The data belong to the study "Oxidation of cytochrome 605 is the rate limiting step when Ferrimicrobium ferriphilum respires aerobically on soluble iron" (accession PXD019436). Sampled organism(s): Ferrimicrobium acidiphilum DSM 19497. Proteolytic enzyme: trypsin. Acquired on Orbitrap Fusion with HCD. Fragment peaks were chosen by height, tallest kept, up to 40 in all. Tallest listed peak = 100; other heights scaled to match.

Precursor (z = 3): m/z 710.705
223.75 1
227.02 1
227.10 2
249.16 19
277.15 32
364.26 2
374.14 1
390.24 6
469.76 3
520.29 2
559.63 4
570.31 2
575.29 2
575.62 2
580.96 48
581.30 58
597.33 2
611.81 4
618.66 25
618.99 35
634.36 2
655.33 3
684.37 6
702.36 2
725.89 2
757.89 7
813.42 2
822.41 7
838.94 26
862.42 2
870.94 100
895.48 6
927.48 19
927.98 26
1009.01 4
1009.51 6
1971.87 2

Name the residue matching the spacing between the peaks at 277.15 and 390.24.
The interval measures 113.09 and matches leucine or isoleucine (L/I), residue mass 113.08.

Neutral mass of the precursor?
2129.093 Da, calculated as (m/z − 1.00728) × 3.

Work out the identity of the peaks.
469.76  y8++
520.29  y9++ +T
684.37  y12++ +TQV
757.89  y13++ +M(+15.99)
822.41  y14++ +E
870.94  y15++ +P
580.96  y15+++
927.48  y16++ +L
618.66  y16+++
1009.01  y17++ +Y
277.15  b2 +LY
390.24  b3 +L
927.98  b16++
725.89  y13-CH4SO++
838.94  y15-CH4SO++
862.42  y15-NH3++
895.48  y16-CH4SO++
813.42  b14-H2O++
249.16  a2
227.10  internal PE
374.14  internal PEM(+15.99)
581.30  y15+++ iso1
618.99  y16+++ iso1
1009.51  y17++ iso1

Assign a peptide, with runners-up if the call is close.
- LYLPEM(+15.99)TQVTPTRPNPTR [confident, 99%]